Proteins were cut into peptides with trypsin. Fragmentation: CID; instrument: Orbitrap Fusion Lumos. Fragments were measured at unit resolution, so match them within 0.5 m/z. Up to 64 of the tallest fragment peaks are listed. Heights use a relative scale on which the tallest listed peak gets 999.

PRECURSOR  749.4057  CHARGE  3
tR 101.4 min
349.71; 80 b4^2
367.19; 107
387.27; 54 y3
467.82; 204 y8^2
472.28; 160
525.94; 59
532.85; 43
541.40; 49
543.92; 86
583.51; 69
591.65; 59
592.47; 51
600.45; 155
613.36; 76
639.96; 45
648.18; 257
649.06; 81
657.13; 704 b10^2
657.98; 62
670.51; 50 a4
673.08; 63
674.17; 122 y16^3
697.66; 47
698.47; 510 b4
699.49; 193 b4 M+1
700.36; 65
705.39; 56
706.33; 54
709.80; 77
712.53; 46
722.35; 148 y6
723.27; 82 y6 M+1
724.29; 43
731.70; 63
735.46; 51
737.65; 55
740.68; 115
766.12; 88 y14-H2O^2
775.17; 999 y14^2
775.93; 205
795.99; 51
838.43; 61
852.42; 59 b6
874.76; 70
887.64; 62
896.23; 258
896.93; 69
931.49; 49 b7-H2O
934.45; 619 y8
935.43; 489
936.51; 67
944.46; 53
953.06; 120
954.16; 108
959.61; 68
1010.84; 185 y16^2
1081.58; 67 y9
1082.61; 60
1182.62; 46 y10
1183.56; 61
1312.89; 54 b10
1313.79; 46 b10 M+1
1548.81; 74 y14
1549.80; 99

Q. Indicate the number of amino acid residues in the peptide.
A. Length: 18 residues.

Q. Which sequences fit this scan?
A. {"LINK(+229.16)PGPDTFPDYGDVLR": 0.99}

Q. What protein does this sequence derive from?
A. Death domain-associated protein 6 (DAXX, Q9UER7), residues 274 to 291.

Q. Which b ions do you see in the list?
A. b4, b6 and b10.

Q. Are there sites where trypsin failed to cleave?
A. No.

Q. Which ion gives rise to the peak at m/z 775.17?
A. The ion y14^2 gives the peak at m/z 775.17; it corresponds to the last 14 residues (PGPDTFPDYGDVLR), charge 2+.